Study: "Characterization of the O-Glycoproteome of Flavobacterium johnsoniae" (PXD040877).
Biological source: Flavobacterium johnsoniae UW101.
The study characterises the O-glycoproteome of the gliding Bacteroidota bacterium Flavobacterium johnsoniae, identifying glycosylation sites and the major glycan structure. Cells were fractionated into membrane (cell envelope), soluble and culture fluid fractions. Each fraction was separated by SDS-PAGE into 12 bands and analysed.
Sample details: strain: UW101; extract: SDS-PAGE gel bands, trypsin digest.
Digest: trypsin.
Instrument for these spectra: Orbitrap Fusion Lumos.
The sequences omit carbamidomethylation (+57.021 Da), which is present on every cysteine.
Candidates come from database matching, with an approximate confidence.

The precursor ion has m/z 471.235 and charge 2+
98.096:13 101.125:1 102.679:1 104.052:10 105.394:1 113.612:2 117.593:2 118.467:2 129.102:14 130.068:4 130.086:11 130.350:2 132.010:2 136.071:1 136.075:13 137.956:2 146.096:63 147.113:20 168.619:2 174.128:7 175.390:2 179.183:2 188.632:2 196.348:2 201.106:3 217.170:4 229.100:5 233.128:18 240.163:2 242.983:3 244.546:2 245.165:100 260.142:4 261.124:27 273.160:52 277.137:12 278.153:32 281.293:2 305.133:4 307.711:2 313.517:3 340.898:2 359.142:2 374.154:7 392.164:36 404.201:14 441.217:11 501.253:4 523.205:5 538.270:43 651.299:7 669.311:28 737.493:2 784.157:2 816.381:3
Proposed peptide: [+26.0157]-VFMPYMK [fairly confident]
PTMs: an acetaldehyde adduct on the N-terminus | Share of listed intensity explained: 72% | Species: Flavobacterium johnsoniae
Explained peaks: 245.17 [a2], 273.16 [b2], 538.27 [y4], 392.16 [MPY internal], 278.15 [y2], 669.31 [y5], 261.12 [y2-NH3], 147.11 [y1], 404.20 [b3], 129.10 [y1-H2O], 98.10 [a1], 136.08 [Y immonium], 130.09 [y1-NH3], 441.22 [y3], 104.05 [M immonium], 229.10 [MP internal], 523.21 [MPYM internal], 501.25 [b4], 260.14 [y2-H2O], 816.38 [y6], 201.11 [MP-CO internal]